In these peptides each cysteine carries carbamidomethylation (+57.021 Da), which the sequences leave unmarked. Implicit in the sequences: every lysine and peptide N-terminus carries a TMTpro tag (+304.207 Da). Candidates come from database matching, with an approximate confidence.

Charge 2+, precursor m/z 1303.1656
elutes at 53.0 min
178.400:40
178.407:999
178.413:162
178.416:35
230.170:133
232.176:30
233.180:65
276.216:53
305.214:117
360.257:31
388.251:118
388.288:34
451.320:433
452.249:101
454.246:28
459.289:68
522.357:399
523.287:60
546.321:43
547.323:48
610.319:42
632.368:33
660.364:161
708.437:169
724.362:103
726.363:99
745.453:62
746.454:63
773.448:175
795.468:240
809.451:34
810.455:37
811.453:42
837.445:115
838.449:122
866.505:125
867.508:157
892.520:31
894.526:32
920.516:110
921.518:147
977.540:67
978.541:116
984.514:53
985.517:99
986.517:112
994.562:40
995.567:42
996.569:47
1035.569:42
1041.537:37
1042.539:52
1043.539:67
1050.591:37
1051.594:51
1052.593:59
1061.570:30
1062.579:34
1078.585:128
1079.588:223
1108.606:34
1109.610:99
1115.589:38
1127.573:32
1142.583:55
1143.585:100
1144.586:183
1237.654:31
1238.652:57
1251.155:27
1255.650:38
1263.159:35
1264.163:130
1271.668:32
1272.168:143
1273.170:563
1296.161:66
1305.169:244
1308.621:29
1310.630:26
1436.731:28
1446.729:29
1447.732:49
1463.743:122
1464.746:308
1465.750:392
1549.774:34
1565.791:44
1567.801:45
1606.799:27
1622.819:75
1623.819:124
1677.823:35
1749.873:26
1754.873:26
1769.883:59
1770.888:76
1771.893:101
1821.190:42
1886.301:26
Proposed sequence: M(+15.99)ASNIFGTPEENQASWAK
Match confidence: secure
Error: +1.0 ppm | Cleavages seen: 16 of 17 | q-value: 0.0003 | Source protein: Jupiter microtubule associated homolog 1 (JPT1, Q9UK76) | Position in protein: 47-64 | Measured neutral mass: 2604.317 Da | Order not shown by the fragments: P9-E10
Matched peaks: y1 (451.320); y2 (522.357); y3 (708.437); y4 (795.468); y5 (866.505); y6 (994.562); y7 (1108.606); y8 (1237.654); y10 (1463.743); b1 (452.249); b2 (523.287); b3 (610.319); b4 (724.362); b5 (837.445); b6 (984.514); b7 (1041.537); b8 (1142.583); y6-NH3 (977.540); y10-NH3 (1446.729); b2-CH4SO (459.289); b3-CH4SO (546.321); b4-CH4SO (660.364); b5-CH4SO (773.448); b6-CH4SO (920.516); b8-CH4SO (1078.585); a5 (809.451); intact tag (305.214); b5 M+1 (838.449); y6 M+1 (995.567); y6 M+2 (996.569); y10-NH3 M+1 (1447.732)

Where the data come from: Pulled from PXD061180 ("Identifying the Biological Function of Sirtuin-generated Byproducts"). Taxonomy: Homo sapiens. Digestion protease: trypsin. The spectra come from Orbitrap Fusion Lumos, and fragmentation was by HCD.